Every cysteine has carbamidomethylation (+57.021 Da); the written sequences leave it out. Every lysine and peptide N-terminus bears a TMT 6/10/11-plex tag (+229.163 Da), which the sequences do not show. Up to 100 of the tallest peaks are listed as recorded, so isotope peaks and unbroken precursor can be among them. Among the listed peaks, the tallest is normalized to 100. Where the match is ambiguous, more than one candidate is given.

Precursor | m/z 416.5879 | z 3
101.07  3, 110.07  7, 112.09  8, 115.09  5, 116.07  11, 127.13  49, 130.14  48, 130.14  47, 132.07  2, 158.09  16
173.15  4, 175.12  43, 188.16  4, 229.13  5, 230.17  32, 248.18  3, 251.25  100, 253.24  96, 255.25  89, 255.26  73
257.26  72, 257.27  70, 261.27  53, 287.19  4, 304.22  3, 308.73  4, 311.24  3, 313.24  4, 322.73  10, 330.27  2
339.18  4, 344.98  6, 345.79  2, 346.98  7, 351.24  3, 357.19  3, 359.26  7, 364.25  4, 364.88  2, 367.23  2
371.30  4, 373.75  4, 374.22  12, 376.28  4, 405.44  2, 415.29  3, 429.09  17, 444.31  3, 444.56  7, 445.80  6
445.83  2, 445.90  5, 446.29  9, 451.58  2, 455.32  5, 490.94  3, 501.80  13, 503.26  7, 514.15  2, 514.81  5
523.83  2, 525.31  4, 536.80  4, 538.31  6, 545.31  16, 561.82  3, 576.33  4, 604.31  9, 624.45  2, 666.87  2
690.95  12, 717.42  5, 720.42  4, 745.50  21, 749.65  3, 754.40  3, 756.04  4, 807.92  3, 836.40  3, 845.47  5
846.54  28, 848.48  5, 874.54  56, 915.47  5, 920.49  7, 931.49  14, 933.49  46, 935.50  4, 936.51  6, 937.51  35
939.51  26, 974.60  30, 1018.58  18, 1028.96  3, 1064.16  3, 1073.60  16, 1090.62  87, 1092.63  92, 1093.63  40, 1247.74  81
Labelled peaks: y1 +R = 175.12, y3 +QA = 374.22, y4 +E = 503.26, y5 +T = 604.31, b1 +G = 287.19, b2(2+) +K = 322.73, b3 +T = 745.50, b4 +E = 874.54, b5(2+) +Q = 501.80, y1-NH3 = 158.09, y2-NH3 = 229.13, y3-NH3 = 357.19, b3-H2O(2+) = 364.25, a4 = 846.54, precursor = 1247.74, immonium Q = 101.07, immonium R-NH3 = 112.09, tag ion = 230.17, reporter ion = 127.13, reporter ion = 130.14, reporter ion = 130.14
What it could be:
1. GKTEQAR (confidence 0.90)
Mods: only the fixed ones
Explained intensity: 29%
Backbone bonds with an ion: 6 of 6
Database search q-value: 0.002
From protein: Pdgfa associated protein 1a (A0A3Q2GRW8)
Protein positions: 117-123
Precursor neutral mass: 1246.742 Da
Peptide ends: one end was not made by the enzyme
Residues the ladder does not order: none

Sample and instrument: Species: Cyprinodon variegatus. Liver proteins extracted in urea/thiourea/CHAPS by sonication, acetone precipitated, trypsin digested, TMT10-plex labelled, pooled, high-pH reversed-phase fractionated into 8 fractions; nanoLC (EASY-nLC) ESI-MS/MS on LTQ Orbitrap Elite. Conditions of this sample: run type: fraction series; material: liver; sex: male; TMT mix: 5 ethinyl estradiol 100 ng/L pools and 5 solvent control (DMSO) pools; time: 7 days exposure. Enzyme used for proteolysis: trypsin. For these measurements the instrument was LTQ Orbitrap Elite.